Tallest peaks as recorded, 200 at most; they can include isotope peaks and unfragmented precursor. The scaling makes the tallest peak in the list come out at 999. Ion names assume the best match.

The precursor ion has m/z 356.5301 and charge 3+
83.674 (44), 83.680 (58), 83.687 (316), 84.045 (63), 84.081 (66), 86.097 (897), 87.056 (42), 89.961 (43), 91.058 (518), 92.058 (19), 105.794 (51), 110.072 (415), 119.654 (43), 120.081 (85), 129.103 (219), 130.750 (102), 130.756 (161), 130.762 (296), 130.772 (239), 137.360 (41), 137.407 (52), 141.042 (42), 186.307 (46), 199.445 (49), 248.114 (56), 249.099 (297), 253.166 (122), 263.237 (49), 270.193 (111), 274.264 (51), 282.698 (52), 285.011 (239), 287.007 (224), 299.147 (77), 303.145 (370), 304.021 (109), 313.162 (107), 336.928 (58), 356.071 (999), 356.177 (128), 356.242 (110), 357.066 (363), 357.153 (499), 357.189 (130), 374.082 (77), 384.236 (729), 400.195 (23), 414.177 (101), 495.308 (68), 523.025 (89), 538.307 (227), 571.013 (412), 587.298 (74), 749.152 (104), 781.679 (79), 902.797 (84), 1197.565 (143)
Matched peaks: imm Q-NH3 at 84.045; imm L/I at 86.097; imm N at 87.056; imm H at 110.072; imm F at 120.081; b2-NH3 at 253.166; b2 at 270.193; y2 at 303.145; b3 at 384.236; y3-NH3 at 414.177; b5 at 538.307; y5 at 587.298
Potential peptides:
1. IRNPGVQHF, confident, 99%
Chemical formula: C48H74N16O12
Monoisotopic mass: 1066.5672 Da
Share of listed intensity explained: 32%
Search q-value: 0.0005
Taxon: Homo sapiens
Neutral mass: 1066.568 Da

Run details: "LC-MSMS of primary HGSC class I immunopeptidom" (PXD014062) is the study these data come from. Organism of origin: Homo sapiens. Recorded for this sample: material: ovarian tumor tissue; clinical group: high-grade serous ovarian carcinoma; extract: MHC class I immunoprecipitated peptides (W6/32). These peptides were analyzed without prior protease digestion. The spectra were recorded on Q Exactive HF.